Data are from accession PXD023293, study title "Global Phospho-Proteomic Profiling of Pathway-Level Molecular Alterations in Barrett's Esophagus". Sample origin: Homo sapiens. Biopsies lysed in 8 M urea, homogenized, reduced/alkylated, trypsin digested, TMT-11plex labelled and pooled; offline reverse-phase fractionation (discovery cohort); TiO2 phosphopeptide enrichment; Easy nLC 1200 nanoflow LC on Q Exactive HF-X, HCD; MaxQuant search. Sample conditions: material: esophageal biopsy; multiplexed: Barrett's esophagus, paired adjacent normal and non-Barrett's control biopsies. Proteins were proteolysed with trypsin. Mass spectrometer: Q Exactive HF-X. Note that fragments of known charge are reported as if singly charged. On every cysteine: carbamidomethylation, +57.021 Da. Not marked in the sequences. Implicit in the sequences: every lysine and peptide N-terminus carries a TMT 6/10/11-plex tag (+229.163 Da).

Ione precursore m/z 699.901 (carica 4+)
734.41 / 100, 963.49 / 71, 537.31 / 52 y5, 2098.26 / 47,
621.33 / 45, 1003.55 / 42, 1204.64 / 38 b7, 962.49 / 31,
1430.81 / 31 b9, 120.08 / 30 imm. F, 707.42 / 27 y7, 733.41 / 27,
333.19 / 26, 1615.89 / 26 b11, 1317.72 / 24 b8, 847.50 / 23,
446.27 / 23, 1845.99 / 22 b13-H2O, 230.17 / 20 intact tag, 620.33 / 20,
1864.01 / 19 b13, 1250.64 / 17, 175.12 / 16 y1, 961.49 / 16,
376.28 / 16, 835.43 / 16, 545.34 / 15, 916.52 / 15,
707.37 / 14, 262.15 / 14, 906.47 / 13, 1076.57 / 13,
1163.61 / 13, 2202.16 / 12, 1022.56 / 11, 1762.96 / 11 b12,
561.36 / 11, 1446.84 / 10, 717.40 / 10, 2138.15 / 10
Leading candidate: EMAGDNKLLGQFTLIGIPPAPR
How sure: 0.90
Also possible: n/a
Modified residues: only the fixed ones; Share of listed intensity explained: 32%; Bond coverage: 9 of 21; Protein match: Stress-70 protein, mitochondrial (HSPA9, P38646); Location: 492-513; Protein's organism: Homo sapiens; Measured neutral mass: 2795.575 Da; Stretches of unproven order: E1-K7, G10-Q11, G16-I17, P18-P21